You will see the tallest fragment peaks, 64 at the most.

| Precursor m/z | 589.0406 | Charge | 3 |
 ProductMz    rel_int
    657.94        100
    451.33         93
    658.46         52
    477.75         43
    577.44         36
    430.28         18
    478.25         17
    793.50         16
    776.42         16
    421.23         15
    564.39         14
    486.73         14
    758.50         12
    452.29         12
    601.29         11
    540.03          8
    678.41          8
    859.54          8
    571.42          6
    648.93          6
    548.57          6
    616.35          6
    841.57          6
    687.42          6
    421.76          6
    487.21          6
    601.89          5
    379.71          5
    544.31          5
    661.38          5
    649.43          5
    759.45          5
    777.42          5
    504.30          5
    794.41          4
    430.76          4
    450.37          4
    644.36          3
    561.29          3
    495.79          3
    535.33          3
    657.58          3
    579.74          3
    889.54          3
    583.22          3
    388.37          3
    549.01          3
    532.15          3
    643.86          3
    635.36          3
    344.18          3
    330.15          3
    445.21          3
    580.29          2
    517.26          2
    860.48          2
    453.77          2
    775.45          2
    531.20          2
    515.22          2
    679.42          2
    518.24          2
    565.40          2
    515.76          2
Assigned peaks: 451.33 = y_1, 564.39 = y_2, 678.41 = y_3, 793.50 = y_4, 453.77 = y_5^2, 504.30 = y_6^2, 540.03 = y_7^2, 517.26 = b_2, 687.42 = b_4, 758.50 = b_5, 859.54 = b_6, 430.28 = b_6^2, 486.73 = b_7^2, 601.29 = b_9^2, 657.94 = b_10^2, 775.45 = y_4-H2O, 776.42 = y_4-NH3, 421.23 = b_6-H2O^2, 477.75 = b_7-H2O^2, 452.29 = y_1+i, 565.40 = y_2+i, 679.42 = y_3+i, 759.45 = b_5+i, 777.42 = y_4-NH3+i, 794.41 = y_4+i, 860.48 = b_6+i
Best hit: [+304.2071]-VIVAATLDNLK[+304.2071] (confidence 99%)
Monoisotopic mass: 1764.1006 Da; Share of listed intensity explained: 64%; Backbone bonds with an ion: 8 of 10; Protein: DNA-directed RNA polymerase subunit beta' (rpoC, A0ABY3WDV2); Neutral mass: 1764.100 Da; Residues the ladder does not order: V1-I2, V3-A4

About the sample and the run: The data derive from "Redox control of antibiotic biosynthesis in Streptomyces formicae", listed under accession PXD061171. Species of origin: Streptomyces formicae. Sample conditions: material: whole-cell biomass; medium: SFM agar; time: 5 days growth. Proteins were proteolysed with trypsin. Instrument: Orbitrap Eclipse (fragmentation by CID). Fragment tolerance: 0.5 m/z.